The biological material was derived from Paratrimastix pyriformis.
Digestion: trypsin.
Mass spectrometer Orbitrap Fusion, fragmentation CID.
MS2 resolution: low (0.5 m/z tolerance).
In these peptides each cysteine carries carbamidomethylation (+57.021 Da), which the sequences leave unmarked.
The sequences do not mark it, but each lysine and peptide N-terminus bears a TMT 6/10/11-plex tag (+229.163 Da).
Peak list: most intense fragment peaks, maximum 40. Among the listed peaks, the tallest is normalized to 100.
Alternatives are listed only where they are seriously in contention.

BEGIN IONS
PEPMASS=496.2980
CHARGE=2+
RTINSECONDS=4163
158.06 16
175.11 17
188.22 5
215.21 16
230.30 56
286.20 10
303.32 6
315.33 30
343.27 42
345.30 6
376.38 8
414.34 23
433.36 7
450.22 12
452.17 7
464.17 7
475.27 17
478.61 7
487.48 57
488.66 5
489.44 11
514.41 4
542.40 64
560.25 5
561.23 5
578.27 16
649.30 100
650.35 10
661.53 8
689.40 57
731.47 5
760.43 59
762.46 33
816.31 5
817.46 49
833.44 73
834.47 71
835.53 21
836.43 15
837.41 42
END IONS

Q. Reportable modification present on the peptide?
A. No, there is none to report.

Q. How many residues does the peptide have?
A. Residue count: 7.

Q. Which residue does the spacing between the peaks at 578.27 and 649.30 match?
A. Gap 71.03: alanine (A), residue mass 71.04.

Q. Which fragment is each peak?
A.
649.30,y6
542.40,b3
760.43,b5
689.40,b4
487.48,prec-18^2+
817.46,b6
343.27,b1
315.33,a1
414.34,b2
175.11,y1
158.06,y1-17
578.27,y5
450.22,y4
650.35,y6 isotope
286.20,y3-17
303.32,y3
560.25,y5-18
514.41,a3

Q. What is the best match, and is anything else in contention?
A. IAQFAGR
Chance of being right: 0.99

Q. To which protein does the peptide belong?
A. Transmembrane protein 43 (PAPYR_4636, A0ABQ8UJD6), residues 238 to 244 (shared; other genes: 1).